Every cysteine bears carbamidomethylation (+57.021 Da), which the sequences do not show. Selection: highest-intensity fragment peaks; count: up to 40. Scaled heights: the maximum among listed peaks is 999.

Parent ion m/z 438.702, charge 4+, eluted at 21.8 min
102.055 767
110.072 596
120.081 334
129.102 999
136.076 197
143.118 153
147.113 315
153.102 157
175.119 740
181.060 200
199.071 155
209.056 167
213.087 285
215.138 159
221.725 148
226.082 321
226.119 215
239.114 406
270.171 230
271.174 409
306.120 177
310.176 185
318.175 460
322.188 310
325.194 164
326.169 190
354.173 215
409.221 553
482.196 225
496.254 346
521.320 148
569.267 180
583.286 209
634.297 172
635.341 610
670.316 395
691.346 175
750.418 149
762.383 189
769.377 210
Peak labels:
175.119,y1 +R
322.188,y2 +F
409.221,y3 +S
496.254,y4 +S
583.286,y5 +S
670.316,y6 +S
769.377,y7 +V
239.114,b2 +HT
482.196,b4 +EN
306.120,b5^2+ +E
102.055,immonium E
110.072,immonium H
120.081,immonium F
Match: HTENEEDKVSSSSFR - 99%
Modifications: none; Molecular formula: C71H110N22O30; Calculated mass: 1750.7758 Da; Explained intensity: 43%; From protein: Bifunctional coenzyme A synthase (COASY, Q13057); Protein positions: 323-337; Observed mass: 1750.779 Da; Residues the ladder does not order: H1-T2, E3-N4, E6-K8

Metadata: Origin (species): Homo sapiens. The digesting enzyme was trypsin. MS2 fragmentation method: HCD.